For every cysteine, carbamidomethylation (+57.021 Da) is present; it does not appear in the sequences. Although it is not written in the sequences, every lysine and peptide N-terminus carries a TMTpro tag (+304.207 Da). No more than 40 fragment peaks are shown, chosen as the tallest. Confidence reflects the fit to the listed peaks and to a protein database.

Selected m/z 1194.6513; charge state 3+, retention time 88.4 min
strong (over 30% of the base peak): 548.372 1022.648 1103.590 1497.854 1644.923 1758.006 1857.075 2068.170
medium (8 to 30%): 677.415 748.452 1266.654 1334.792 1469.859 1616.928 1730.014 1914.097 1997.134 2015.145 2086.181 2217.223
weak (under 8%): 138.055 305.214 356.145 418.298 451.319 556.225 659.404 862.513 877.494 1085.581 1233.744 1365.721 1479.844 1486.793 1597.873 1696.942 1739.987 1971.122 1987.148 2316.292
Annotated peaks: y1 = 451.319, y2 = 548.372, y3 = 677.415, y4 = 748.452, y5 = 877.494, y7 = 1103.590, y8 = 1266.654, y9 = 1365.721, b1 = 418.298, b4 = 1022.648, b6 = 1233.744, b7 = 1334.792, b8 = 1497.854, b9 = 1644.923, b10 = 1758.006, b11 = 1857.075, b12 = 1914.097, b13 = 2015.145, b14 = 2086.181, b15 = 2217.223, b16 = 2316.292, y3-18 = 659.404, y7-18 = 1085.581, b8-18 = 1479.844, b10-18 = 1739.987, b13-18 = 1997.134, b14-18 = 2068.170, a8 = 1469.859, a9 = 1616.928, a10 = 1730.014, a13 = 1987.148, internal PEE = 356.145, internal PEEAE = 556.225, whole tag = 305.214
Rank 1: LGKDPNTYFIVGTAMVYPEEAEPK
ID confidence: 99%
PTMs: only the fixed ones
Calculated monoisotopic mass: 3580.9309 Da
Cleavages seen: 19 of 23
Source protein: DNA damage-binding protein 1 (Ddb1, Q9ESW0)
Observed mass: 3580.932 Da
Order taken from the database: G2-D4, P5-N6, P18-E19

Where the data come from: Material from Rattus norvegicus was analysed. Sample conditions: material: hippocampus; time: aged (70 weeks old at start); tmt mix: ethanol gavage and water gavage rats; fraction: 10. enzyme=trypsin. The instrument in this experiment was Q Exactive HF.